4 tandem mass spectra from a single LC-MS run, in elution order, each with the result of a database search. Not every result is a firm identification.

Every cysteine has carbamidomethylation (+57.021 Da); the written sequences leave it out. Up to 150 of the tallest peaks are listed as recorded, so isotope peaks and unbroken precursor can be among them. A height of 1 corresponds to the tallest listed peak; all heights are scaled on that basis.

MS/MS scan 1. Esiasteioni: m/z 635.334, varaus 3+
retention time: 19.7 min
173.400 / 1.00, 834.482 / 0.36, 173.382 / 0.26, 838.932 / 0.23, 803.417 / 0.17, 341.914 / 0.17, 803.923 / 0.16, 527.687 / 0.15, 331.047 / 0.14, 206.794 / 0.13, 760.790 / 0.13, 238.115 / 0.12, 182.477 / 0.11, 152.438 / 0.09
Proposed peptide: INAGGSTANNGIPPKTTYK - 0.60
Fragment annotation: y16^2+ 803.417, y16^2+ iso1 803.923, y7 834.482, y17^2+ 838.932

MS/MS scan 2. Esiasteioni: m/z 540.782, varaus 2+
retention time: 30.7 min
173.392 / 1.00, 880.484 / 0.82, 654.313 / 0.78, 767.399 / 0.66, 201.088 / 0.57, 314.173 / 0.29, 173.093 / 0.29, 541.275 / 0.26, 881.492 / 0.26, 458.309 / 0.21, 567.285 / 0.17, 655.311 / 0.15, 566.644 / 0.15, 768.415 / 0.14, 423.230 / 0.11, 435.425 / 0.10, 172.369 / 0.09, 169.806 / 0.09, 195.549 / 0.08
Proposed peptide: AELLSSFADK - 0.90
PTMs: none
Molecular formula: C48H77N11O17
Share of listed intensity explained: 64%
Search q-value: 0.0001
Taxon: Ferrimicrobium acidiphilum
Fragment annotation: a2 173.093, b2 201.088, b3 314.173, y5 567.285, y6 654.313, y6 iso1 655.311, y7 767.399, y8 880.484, y8 iso1 881.492

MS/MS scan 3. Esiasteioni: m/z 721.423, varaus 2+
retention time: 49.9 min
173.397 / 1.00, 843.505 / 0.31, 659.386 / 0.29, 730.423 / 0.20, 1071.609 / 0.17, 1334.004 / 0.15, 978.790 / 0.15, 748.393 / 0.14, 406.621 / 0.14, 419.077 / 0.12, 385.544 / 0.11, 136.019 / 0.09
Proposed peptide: VSIADILAGVISQR - 0.90
PTMs: none
Molecular formula: C63H112N18O20
Share of listed intensity explained: 34%
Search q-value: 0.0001
Taxon: Ferrimicrobium acidiphilum
Fragment annotation: y6 659.386, y7 730.423, y8 843.505, y10 1071.609

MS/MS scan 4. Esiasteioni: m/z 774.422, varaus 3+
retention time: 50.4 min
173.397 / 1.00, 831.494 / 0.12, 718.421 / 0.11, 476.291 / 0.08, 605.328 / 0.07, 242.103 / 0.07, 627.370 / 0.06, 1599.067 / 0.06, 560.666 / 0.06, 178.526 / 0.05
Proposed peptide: WLGQIATVNTFSTALIETVTR - 0.60
Fragment annotation: y4 476.291, y5 605.328, y6 718.421, y7 831.494

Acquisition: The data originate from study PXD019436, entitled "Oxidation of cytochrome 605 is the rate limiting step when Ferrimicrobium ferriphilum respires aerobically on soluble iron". The biological material was derived from Ferrimicrobium acidiphilum DSM 19497. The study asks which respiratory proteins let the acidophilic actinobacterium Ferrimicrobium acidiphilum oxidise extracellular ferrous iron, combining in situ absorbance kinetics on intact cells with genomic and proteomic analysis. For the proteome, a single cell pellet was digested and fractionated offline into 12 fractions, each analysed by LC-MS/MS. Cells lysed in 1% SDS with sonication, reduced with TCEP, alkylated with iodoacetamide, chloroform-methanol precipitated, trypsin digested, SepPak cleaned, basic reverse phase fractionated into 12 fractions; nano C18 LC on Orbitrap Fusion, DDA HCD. Sample conditions: run type: fraction series; strain: DSM 19497; material: cells; fraction: basic reverse phase fraction 08. The protease used was trypsin. Precursors were fragmented using HCD; instrument: Orbitrap Fusion.